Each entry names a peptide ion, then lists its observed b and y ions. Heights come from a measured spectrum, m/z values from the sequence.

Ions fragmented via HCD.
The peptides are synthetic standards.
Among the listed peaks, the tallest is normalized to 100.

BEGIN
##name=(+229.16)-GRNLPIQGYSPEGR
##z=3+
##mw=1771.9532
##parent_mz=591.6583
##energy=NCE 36
ProductMz & relative abundance & label \\
175.119 & 27 & y1 \\
222.150 & 10 & b2 2+ \\
229.622 & 6 & y4 2+ \\
232.140 & 100 & y2 \\
273.138 & 2 & y5 2+ \\
279.172 & 29 & b3 2+ \\
335.714 & 18 & b4 2+ \\
361.183 & 2 & y3 \\
384.240 & 35 & b5 2+ \\
440.782 & 24 & b6 2+ \\
443.293 & 2 & b2 \\
458.236 & 31 & y4 \\
504.811 & 41 & b7 2+ \\
533.322 & 35 & b8 2+ \\
545.268 & 29 & y5 \\
552.278 & 4 & y10 2+ \\
557.336 & 4 & b3 \\
614.854 & 37 & b9 2+ \\
658.370 & 65 & b10 2+ \\
670.420 & 8 & b4 \\
706.896 & 4 & b11 2+ \\
708.331 & 18 & y6 \\
765.353 & 80 & y7 \\
771.417 & 61 & b12 2+ \\
799.928 & 16 & b13 2+ \\
880.557 & 10 & b6 \\
893.411 & 59 & y8 \\
1006.495 & 16 & y9 \\
1065.637 & 6 & b8 \\
1103.548 & 31 & y10 \\
1216.632 & 8 & y11 \\
1228.700 & 4 & b9 \\
1315.732 & 4 & b10 \\
1330.675 & 4 & y12 \\
END

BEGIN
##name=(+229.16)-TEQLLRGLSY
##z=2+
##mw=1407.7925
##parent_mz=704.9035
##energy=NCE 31
ProductMz & relative abundance & label \\
182.081 & 23 & y1 \\
269.113 & 47 & y2 \\
331.218 & 29 & b1 \\
460.260 & 48 & b2 \\
485.798 & 68 & b6 2+ \\
514.309 & 12 & b7 2+ \\
570.851 & 30 & b8 2+ \\
588.319 & 44 & b3 \\
595.320 & 14 & y5 \\
614.367 & 100 & b9 2+ \\
701.403 & 81 & b4 \\
708.404 & 16 & y6 \\
814.487 & 54 & b5 \\
821.488 & 20 & y7 \\
949.547 & 50 & y8 \\
1078.589 & 43 & y9 \\
END

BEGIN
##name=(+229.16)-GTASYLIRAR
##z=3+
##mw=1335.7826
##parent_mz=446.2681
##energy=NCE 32
ProductMz & relative abundance & label \\
175.119 & 22 & y1 \\
201.632 & 1 & y3 2+ \\
246.156 & 11 & y2 \\
258.174 & 3 & y4 2+ \\
287.192 & 3 & b1 \\
314.716 & 4 & y5 2+ \\
388.239 & 11 & b2 \\
396.248 & 5 & y6 2+ \\
402.257 & 4 & y3 \\
439.764 & 5 & y7 2+ \\
459.276 & 29 & b3 \\
475.283 & 7 & y8 2+ \\
515.341 & 10 & y4 \\
525.806 & 9 & y9 2+ \\
546.308 & 100 & b4 \\
581.843 & 15 & b9 2+ \\
628.425 & 8 & y5 \\
709.372 & 50 & b5 \\
791.489 & 3 & y6 \\
822.456 & 16 & b6 \\
878.521 & 4 & y7 \\
935.540 & 2 & b7 \\
949.558 & 2 & y8 \\
END

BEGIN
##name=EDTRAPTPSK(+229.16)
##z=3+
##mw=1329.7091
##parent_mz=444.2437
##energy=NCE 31
ProductMz & relative abundance & label \\
280.684 & 70 & y3 2+ \\
287.135 & 3 & b5 2+ \\
376.276 & 39 & y1 \\
463.308 & 80 & y2 \\
493.303 & 3 & y7 2+ \\
502.226 & 5 & b4 \\
543.827 & 15 & y8 2+ \\
560.361 & 100 & y3 \\
573.263 & 12 & b5 \\
601.341 & 9 & y9 2+ \\
661.408 & 5 & y4 \\
771.363 & 17 & b7 \\
END

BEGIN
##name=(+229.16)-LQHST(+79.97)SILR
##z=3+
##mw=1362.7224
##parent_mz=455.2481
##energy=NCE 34
ProductMz & relative abundance & label \\
175.119 & 28 & y1 \\
288.203 & 8 & y2 \\
304.690 & 29 & b3 2+ \\
343.254 & 23 & b1 \\
348.206 & 14 & b4 2+ \\
401.287 & 7 & y3 \\
438.713 & 2 & b5 2+ \\
471.313 & 100 & b2 \\
488.319 & 26 & y4 \\
608.372 & 9 & b3 \\
END

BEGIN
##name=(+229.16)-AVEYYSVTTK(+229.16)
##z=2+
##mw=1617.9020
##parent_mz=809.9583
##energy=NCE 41
ProductMz & relative abundance & label \\
301.207 & 100 & b1 \\
376.276 & 34 & y1 \\
400.276 & 47 & b2 \\
477.323 & 23 & y2 \\
529.318 & 91 & b3 \\
578.371 & 28 & y3 \\
677.440 & 8 & y4 \\
692.382 & 43 & b4 \\
764.472 & 13 & y5 \\
855.445 & 20 & b5 \\
927.535 & 8 & y6 \\
942.477 & 20 & b6 \\
1041.545 & 3 & b7 \\
1090.598 & 4 & y7 \\
1142.593 & 1 & b8 \\
1219.641 & 2 & y8 \\
END

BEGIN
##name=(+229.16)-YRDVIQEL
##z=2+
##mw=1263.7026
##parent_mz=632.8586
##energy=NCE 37
ProductMz & relative abundance & label \\
132.102 & 35 & y1 \\
261.145 & 5 & y2 \\
382.219 & 40 & b4 2+ \\
389.203 & 6 & y3 \\
393.234 & 9 & b1 \\
438.761 & 38 & b5 2+ \\
502.790 & 100 & b6 2+ \\
549.335 & 3 & b2 \\
567.311 & 74 & b7 2+ \\
601.356 & 8 & y5 \\
664.362 & 29 & b3 \\
763.430 & 20 & b4 \\
872.484 & 5 & y7 \\
876.514 & 31 & b5 \\
1004.573 & 14 & b6 \\
1133.615 & 5 & b7 \\
END

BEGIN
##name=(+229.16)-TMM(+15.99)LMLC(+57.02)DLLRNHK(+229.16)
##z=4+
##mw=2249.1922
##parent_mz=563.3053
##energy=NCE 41
ProductMz & relative abundance & label \\
257.171 & 7 & y2 2+ \\
314.192 & 2 & y3 2+ \\
331.218 & 26 & b1 \\
376.276 & 48 & y1 \\
392.243 & 6 & y4 2+ \\
428.906 & 2 & y8 3+ \\
448.785 & 15 & y5 2+ \\
462.258 & 96 & b2 \\
505.327 & 70 & y6 2+ \\
513.335 & 18 & y2 \\
562.841 & 62 & y7 2+ \\
609.294 & 23 & b3 \\
627.378 & 16 & y3 \\
642.856 & 100 & y8 2+ \\
699.398 & 72 & y9 2+ \\
722.378 & 15 & b4 \\
764.918 & 6 & y10 2+ \\
821.460 & 3 & y11 2+ \\
853.418 & 16 & b5 \\
END

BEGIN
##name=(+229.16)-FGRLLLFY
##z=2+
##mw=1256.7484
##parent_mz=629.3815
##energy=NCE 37
ProductMz & relative abundance & label \\
182.081 & 61 & y1 \\
329.150 & 100 & y2 \\
352.226 & 21 & b4 2+ \\
377.239 & 27 & b1 \\
408.768 & 73 & b5 2+ \\
434.260 & 9 & b2 \\
465.310 & 94 & b6 2+ \\
538.845 & 88 & b7 2+ \\
590.361 & 18 & b3 \\
816.529 & 42 & b5 \\
881.524 & 33 & y7 \\
929.613 & 48 & b6 \\
END

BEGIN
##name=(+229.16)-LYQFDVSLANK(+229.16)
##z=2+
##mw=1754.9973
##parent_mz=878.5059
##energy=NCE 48
ProductMz & relative abundance & label \\
343.254 & 100 & b1 \\
376.276 & 22 & y1 \\
490.319 & 18 & y2 \\
506.318 & 40 & b2 \\
561.356 & 11 & y3 \\
634.376 & 25 & b3 \\
674.440 & 3 & y4 \\
761.472 & 5 & y5 \\
781.445 & 4 & b4 \\
860.540 & 2 & y6 \\
896.472 & 29 & b5 \\
995.540 & 4 & b6 \\
1082.572 & 3 & b7 \\
END

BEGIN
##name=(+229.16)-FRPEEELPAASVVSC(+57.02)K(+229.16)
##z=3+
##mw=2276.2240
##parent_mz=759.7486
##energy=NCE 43
ProductMz & relative abundance & label \\
267.173 & 1 & b2 2+ \\
268.657 & 4 & y2 2+ \\
315.700 & 2 & b3 2+ \\
376.276 & 100 & y1 \\
377.239 & 4 & b1 \\
380.221 & 8 & b4 2+ \\
444.742 & 17 & b5 2+ \\
509.264 & 71 & b6 2+ \\
533.340 & 10 & b2 \\
536.306 & 38 & y2 \\
565.806 & 38 & b7 2+ \\
614.332 & 44 & b8 2+ \\
623.338 & 76 & y3 \\
649.851 & 42 & b9 2+ \\
685.369 & 13 & b10 2+ \\
722.407 & 42 & y4 \\
728.885 & 8 & b11 2+ \\
759.905 & 7 & y12 2+ \\
821.475 & 9 & y5 \\
871.470 & 7 & b14 2+ \\
888.478 & 11 & b5 \\
908.507 & 9 & y6 \\
979.544 & 6 & y7 \\
1017.520 & 28 & b6 \\
1130.604 & 14 & b7 \\
1147.634 & 3 & y9 \\
1369.731 & 2 & b10 \\
END

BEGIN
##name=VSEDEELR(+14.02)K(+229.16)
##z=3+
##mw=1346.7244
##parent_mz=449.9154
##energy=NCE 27
ProductMz & relative abundance & label \\
187.108 & 6 & b2 \\
330.242 & 3 & y3 2+ \\
394.763 & 2 & y4 2+ \\
459.285 & 6 & y5 2+ \\
516.798 & 14 & y6 2+ \\
581.319 & 44 & y7 2+ \\
624.835 & 100 & y8 2+ \\
END

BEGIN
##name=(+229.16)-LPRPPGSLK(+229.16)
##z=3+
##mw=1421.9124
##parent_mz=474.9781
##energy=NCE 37
ProductMz & relative abundance & label \\
298.708 & 19 & b3 2+ \\
343.254 & 55 & b1 \\
347.234 & 1 & b4 2+ \\
365.737 & 15 & y5 2+ \\
376.276 & 27 & y1 \\
414.263 & 40 & y6 2+ \\
424.271 & 2 & b6 2+ \\
467.787 & 3 & b7 2+ \\
489.360 & 14 & y2 \\
524.329 & 3 & b8 2+ \\
540.840 & 32 & y8 2+ \\
576.392 & 11 & y3 \\
596.408 & 3 & b3 \\
633.413 & 100 & y4 \\
730.466 & 19 & y5 \\
827.519 & 13 & y6 \\
END